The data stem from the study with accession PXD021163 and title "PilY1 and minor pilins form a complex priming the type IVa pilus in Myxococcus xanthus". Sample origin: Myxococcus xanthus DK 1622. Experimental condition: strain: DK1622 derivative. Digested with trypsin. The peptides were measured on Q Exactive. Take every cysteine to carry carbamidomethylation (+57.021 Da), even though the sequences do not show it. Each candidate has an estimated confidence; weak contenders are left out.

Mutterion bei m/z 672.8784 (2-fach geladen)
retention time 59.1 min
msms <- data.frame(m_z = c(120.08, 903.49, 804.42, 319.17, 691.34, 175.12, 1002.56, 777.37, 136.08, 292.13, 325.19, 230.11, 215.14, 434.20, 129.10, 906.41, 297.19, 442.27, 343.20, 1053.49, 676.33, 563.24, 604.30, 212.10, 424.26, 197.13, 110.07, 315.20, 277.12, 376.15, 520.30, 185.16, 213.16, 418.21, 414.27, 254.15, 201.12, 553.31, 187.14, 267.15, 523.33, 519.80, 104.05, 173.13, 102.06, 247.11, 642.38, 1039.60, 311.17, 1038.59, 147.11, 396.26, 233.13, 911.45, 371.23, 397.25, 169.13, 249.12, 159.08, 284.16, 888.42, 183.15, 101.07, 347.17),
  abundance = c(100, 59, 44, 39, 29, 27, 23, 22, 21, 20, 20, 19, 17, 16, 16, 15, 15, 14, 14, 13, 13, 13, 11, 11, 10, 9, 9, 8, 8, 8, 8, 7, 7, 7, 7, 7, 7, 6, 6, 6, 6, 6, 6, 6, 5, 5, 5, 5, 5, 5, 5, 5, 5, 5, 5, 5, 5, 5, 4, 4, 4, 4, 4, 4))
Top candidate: AGTLVVISSVAGDR (prob. 99%)
PTMs: none | Theoretical neutral mass: 1343.7409 Da | Error: +1.0 ppm | Explained intensity: 39% | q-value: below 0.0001 | Measured neutral mass: 1343.742 Da
Interpreted peaks:
a2 101.07
y1 175.12
b3-18 212.10
b3 230.11
a4 315.20
b4-18 325.19
b4 343.20
y3 347.17
internal GTLV 371.23
a5 414.27
y4 418.21
b5-18 424.26
b5 442.27
b6-18 523.33
y6 604.30
y7 691.34
y8 804.42
y9 903.49
y10 1002.56